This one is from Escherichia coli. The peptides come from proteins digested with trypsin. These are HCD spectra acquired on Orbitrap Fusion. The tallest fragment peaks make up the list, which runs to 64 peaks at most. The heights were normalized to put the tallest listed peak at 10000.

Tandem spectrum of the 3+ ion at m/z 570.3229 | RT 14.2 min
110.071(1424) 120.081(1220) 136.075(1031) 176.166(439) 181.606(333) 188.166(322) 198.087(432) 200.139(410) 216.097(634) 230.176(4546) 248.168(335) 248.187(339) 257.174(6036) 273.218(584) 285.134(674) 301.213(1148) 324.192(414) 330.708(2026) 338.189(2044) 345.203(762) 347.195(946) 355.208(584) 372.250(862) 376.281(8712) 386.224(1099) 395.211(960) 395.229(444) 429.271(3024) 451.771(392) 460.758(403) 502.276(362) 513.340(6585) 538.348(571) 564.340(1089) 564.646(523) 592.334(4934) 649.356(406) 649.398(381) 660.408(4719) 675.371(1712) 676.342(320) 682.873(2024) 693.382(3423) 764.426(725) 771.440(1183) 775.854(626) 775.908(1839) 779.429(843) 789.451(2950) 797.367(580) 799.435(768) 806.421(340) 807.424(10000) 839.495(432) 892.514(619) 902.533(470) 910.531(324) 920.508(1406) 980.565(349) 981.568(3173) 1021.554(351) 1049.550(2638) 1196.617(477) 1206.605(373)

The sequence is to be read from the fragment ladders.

The precursor ion (m/z 570.3229, charge 3+) has a neutral mass of 1707.947 Da.

y ladder (C-terminus first), start = water + proton (19.018):
y1 376.281: +357.263 = K(+229.16)
y2 513.340: +137.059 = H
y3 660.408: +147.068 = F
y4 789.451: +129.043 = E
y5 902.533: +113.082 = L/I
What is left from the last y ion to MH+: 806.42 = residues not identified by this step

b ladder, read from the N-terminal end, beginning with a proton (1.007):
b1 301.213: +300.206 = A with the terminal +229.16
b2 372.250: +71.037 = A
b3 429.271: +57.021 = G
b4 592.334: +163.063 = Y
b5 693.382: +101.048 = T
b6 807.424: +114.042 = N
b7 920.508: +113.084 = L/I
b8 1049.550: +129.042 = E
b9 1196.617: +147.067 = F
From the last b ion up to MH+ less water: 494.33 = a gap (could be H + K(+229.16), in either order)

(tmt)-AAGYTNIEFHK(tmt), calculated mass 1707.935 Da, is the peptide that was matched. The masses do not tell L from I, so that choice is not read from the ladders.

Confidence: almost certain, 99%
Fragment assignments:
m/z 807.424: b6
m/z 376.281: y1
m/z 513.340: y2
m/z 257.174: y2 2+
m/z 592.334: b4
m/z 660.408: y3
m/z 693.382: b5
m/z 429.271: b3
m/z 789.451: y4
m/z 1049.550: b8
m/z 330.708: y3 2+
m/z 675.371: b5-H2O
m/z 110.071: Imm-H
m/z 920.508: b7
m/z 120.081: Imm-F
m/z 771.440: y4-H2O
m/z 301.213: b1
m/z 386.224: y4-H2O 2+
m/z 564.340: a4
m/z 136.075: Imm-Y
m/z 372.250: b2
m/z 779.429: a6
m/z 285.134: internal FH
m/z 216.097: internal TN
m/z 892.514: a7
m/z 273.218: a1
m/z 564.646: p-NH3 3+
m/z 1196.617: b9
m/z 902.533: y5
m/z 395.229: y4 2+
m/z 198.087: internal TN-H2O
m/z 451.771: y5 2+
m/z 1021.554: a8